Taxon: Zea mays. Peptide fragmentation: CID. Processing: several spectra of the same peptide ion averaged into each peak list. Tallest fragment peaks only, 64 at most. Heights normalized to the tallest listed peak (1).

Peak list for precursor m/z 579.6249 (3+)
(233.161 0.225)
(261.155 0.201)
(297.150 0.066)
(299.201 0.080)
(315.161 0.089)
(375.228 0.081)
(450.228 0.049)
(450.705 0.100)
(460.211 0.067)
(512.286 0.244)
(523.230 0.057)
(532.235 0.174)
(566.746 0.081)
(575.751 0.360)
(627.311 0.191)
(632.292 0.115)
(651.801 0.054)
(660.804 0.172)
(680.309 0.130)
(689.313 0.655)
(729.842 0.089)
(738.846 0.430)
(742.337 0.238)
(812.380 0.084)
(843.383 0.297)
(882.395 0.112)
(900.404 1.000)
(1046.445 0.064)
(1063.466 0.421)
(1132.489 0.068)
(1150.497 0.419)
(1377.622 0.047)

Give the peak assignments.
375.23: y3+ +SLR, 512.29: y4+ +H, 627.31: y5+ +D, 742.34: y6+ +D, 843.38: y7+ +T, 900.40: y8+ +G, 450.71: y8++, 1063.47: y9+ +Y, 532.24: y9++, 1150.50: y10+ +S, 575.75: y10++, 632.29: y11++ +L, 660.80: y12++ +G, 1377.62: y13+ +G, 689.31: y13++, 738.85: y14++ +V, 812.38: y15++ +F, 261.16: b2+ +LF, 882.40: y8-H2O+, 1046.45: y9-NH3+, 523.23: y9-H2O++, 1132.49: y10-H2O+, 566.75: y10-H2O++, 651.80: y12-H2O++, 680.31: y13-H2O++, 729.84: y14-H2O++, 233.16: a2+, 315.16: internal GGLS

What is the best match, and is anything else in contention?
LFVGGLSYGTDDHSLR 99%

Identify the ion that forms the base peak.
At m/z 900.404: y8+, corresponding to the last 8 residues (GTDDHSLR), charge 1+.

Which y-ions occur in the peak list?
y3, y4, y5, y6, y7, y8, y9, y10, y11, y12, y13, y14 and y15.